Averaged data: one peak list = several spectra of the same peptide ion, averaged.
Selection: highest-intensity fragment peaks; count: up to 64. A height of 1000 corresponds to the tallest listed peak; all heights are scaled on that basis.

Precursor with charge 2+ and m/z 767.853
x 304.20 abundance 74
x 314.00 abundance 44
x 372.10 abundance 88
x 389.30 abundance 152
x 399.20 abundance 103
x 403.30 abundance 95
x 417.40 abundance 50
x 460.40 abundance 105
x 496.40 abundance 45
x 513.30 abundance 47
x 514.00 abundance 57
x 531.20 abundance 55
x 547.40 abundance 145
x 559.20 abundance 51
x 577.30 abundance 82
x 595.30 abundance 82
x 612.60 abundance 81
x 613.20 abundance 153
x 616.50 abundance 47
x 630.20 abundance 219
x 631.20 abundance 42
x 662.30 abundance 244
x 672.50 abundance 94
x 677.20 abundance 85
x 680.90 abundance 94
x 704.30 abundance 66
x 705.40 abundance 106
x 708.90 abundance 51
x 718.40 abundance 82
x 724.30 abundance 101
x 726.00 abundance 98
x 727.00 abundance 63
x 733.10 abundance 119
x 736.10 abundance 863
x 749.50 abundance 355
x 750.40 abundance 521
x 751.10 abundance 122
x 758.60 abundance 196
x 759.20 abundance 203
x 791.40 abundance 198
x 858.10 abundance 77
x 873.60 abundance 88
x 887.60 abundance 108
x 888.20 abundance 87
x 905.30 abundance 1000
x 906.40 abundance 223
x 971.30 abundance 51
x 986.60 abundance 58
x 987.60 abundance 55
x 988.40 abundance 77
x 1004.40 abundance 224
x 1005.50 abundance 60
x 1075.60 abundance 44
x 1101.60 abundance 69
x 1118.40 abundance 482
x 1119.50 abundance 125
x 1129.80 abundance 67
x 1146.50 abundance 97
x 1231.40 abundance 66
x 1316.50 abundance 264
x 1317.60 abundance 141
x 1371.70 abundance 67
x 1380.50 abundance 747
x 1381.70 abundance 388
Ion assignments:
304.20 b3
372.10 y3-NH3
389.30 y3
399.20 b4-H2O
417.40 b4
460.40 y4
513.30 b5-H2O
531.20 b5
547.40 y5
613.20 b6-NH3
616.50 y11^2+
630.20 b6
631.20 b6 isotope
662.30 y6
680.90 y12^2+
724.30 y13^2+
791.40 y7
873.60 b8
905.30 y8
906.40 y8 isotope
971.30 b9-NH3
986.60 y9-H2O
988.40 b9
1004.40 y9
1005.50 y9 isotope
1075.60 b10
1101.60 y10-NH3
1118.40 y10
1119.50 y10 isotope
1146.50 b11
1231.40 y11
1371.70 b13-NH3
Peptide: SSELNVNEDSANQK - very strong
PTMs: none
Calculated mass: 1533.6907 Da
Share of listed intensity explained: 46%
Protein: GYF domain-containing protein mpd2 (mpd2, O36025)
Position in protein: 523-536
Organism: Schizosaccharomyces pombe

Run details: Biological source: Schizosaccharomyces pombe. The fragments were produced by CID. Expect fragment mass errors of up to 0.5 m/z.